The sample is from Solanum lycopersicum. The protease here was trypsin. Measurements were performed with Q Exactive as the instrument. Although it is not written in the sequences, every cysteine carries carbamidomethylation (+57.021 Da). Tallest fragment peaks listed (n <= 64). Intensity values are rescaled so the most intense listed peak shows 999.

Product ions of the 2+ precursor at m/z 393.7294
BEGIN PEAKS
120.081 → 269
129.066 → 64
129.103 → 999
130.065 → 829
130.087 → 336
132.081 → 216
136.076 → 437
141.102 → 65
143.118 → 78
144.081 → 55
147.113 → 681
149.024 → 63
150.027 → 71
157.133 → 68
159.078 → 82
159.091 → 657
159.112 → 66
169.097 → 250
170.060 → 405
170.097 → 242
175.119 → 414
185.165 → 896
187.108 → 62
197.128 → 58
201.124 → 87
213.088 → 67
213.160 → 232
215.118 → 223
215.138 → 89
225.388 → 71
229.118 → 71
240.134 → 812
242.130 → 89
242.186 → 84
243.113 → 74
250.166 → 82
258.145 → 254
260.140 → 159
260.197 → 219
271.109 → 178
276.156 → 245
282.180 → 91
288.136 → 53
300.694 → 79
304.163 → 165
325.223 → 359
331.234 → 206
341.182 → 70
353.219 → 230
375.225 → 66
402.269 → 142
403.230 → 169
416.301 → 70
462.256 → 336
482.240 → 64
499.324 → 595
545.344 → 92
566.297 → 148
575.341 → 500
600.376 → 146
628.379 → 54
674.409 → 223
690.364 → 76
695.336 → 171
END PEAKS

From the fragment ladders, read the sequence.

The 2+ precursor ion, m/z 393.7294, has neutral mass 785.444 Da.

y ladder as read from the C-terminus, with water plus a proton (19.018) as the base:
y1 147.113: +128.095 = K
y2 260.197: +113.084 = L/I
y3 331.234: +71.037 = A
y4 402.269: +71.035 = A
y5 499.324: +97.055 = P
y6 600.376: +101.052 = T
Going from the last y ion to the whole peptide (MH+): 186.08 = W

Match = WTPAAIK, mass (calc.) = 785.444 Da. Caveat: nothing in these steps tells L from I.

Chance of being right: 0.99
Annotation:
- y1, 147.113
- y2, 260.197
- y3, 331.234
- y4, 402.269
- y5, 499.324
- y5(2+), 250.166
- y6, 600.376
- b2, 288.136
- y1-H2O, 129.103
- y1-NH3, 130.087
- y2-H2O, 242.186
- a2, 260.140
- int. PAA, 240.134
- int. TPAA, 341.182
- int. PAAI, 353.219
- imm W, 159.091